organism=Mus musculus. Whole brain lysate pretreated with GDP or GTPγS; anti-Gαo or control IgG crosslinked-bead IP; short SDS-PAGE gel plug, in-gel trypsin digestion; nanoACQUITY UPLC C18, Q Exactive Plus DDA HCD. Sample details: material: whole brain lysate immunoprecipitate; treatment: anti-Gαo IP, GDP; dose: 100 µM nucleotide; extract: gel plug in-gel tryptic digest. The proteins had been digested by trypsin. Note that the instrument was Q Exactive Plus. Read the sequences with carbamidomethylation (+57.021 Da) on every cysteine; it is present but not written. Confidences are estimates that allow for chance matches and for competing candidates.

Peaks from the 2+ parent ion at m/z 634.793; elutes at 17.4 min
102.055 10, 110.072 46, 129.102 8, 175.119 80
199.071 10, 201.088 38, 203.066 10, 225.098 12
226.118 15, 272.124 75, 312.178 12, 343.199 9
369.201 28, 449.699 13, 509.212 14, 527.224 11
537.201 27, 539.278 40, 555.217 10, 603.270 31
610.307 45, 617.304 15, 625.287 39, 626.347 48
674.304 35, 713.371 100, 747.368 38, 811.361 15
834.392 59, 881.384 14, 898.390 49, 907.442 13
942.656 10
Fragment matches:
175.119  y1 +R
312.178  y2 +H
603.270  y5 +GSM[+15.9949]
674.304  y6 +A
811.361  y7 +H
898.390  y8 +S
449.699  y8++
201.088  b2 +EA
272.124  b3 +A
610.307  y6-CH4SO
747.368  y7-CH4SO
834.392  y8-CH4SO
102.055  a1
225.098  internal SH
110.072  Imm-H
Match: EAAVSHAGSM[+15.9949]HR (near certain)
Mods: oxidation on M10
Theoretical neutral mass: 1267.5728 Da
Share of listed intensity explained: 57%
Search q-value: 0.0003
Measured neutral mass: 1267.571 Da